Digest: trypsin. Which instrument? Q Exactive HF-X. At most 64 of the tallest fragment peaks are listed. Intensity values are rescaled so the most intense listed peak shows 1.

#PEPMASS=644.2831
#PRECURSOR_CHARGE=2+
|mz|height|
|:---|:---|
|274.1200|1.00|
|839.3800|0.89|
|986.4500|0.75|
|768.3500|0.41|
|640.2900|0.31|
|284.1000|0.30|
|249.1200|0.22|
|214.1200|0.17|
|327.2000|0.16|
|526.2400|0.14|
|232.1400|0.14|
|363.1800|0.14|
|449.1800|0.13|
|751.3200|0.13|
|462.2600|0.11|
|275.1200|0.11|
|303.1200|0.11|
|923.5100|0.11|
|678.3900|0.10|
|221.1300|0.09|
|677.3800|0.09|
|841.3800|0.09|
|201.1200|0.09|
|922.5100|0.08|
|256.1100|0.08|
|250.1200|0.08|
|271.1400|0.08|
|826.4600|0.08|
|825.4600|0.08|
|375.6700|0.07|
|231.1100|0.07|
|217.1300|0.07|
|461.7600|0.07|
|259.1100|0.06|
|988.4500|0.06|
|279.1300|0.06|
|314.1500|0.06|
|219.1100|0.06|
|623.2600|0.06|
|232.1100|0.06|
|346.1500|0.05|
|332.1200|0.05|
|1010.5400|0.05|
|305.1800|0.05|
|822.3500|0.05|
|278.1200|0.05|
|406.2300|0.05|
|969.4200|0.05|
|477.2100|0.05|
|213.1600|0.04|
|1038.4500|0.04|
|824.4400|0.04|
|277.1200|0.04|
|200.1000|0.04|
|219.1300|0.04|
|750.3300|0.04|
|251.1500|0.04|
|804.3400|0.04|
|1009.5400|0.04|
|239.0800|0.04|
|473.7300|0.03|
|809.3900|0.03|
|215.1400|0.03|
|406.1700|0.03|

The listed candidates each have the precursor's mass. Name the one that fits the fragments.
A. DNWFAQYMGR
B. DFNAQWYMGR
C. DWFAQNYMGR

The answer is C.

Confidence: very strong
Ion assignments: 274.1200 [a2] | 839.3800 [y7] | 986.4500 [y8] | 768.3500 [y6] | 640.2900 [y5] | 284.1000 [b2-H2O] | 526.2400 [y4] | 232.1400 [y2] | 363.1800 [y3] | 449.1800 [b3] | 751.3200 [y6-NH3] | 623.2600 [y5-NH3] | 346.1500 [y3-NH3] | 822.3500 [y7-NH3] | 969.4200 [y8-NH3] | 477.2100 [int(AQNY)] | 406.1700 [int(QNY)]